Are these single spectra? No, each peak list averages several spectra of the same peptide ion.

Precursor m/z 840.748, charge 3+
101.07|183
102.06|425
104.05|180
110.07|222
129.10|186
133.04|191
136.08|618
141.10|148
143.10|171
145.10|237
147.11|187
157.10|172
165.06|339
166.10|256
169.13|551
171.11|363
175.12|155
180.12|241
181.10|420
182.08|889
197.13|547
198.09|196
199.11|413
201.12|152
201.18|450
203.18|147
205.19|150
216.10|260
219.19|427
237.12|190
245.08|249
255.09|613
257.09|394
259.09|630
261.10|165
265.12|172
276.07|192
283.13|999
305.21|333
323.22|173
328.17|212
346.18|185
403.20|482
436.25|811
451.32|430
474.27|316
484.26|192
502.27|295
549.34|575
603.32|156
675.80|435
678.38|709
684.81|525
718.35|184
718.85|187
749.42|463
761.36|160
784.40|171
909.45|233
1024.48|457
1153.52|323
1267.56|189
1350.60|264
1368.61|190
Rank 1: (+304.21)-MIEAC(+57.02)DENTIGVVPTFGVTY
Confidence in the match: 0.99
Alternatives: none found
Modified residues: an iTRAQ 8-plex tag on the N-terminus and carbamidomethylation on C5 | Molecular formula: C104[13C]7H174N25[15N]O36S2 | Monoisotopic mass: 2519.2231 Da | Cleavages seen: 12 of 19 | Residues whose order the peaks leave open: I10-V13, P14-V18
Ion assignments: 182.08 y1, 283.13 y2, 784.40 y7, 436.25 b1, 549.34 b2, 678.38 b3, 749.42 b4, 909.45 b5, 1024.48 b6, 1153.52 b7, 1267.56 b8, 1368.61 b9, 265.12 y2-H2O, 1350.60 b9-H2O, 328.17 int PTF-H2O, 346.18 int PTF, 403.20 int PTFG, 502.27 int PTFGV, 603.32 int PTFGVT, 102.06 immonium E, 104.05 immonium M, 133.04 immonium C(cam), 136.08 immonium Y, 305.21 cleaved tag

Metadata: Species: Escherichia coli. Note that fragmentation was by HCD.